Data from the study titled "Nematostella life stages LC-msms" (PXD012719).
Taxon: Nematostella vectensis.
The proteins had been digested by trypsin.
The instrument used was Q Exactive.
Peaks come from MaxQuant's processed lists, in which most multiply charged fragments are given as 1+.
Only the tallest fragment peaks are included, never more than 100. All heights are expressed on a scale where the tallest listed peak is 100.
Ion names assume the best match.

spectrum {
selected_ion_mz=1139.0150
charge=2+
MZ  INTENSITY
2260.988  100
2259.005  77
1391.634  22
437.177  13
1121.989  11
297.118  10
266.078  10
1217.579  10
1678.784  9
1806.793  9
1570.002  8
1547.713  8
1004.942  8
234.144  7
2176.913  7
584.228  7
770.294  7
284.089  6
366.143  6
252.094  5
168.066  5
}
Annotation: y2 +SK at 234.144, y11 at 1217.579, y13 +SS at 1391.634, y15 +GV at 1547.713, b3-NH3 at 297.118, b6-NH3 at 584.228, b8-NH3 at 770.294
Potential peptides:
#1 QGQSAEEGVSSSNTTHENSISK (prob. 0.60)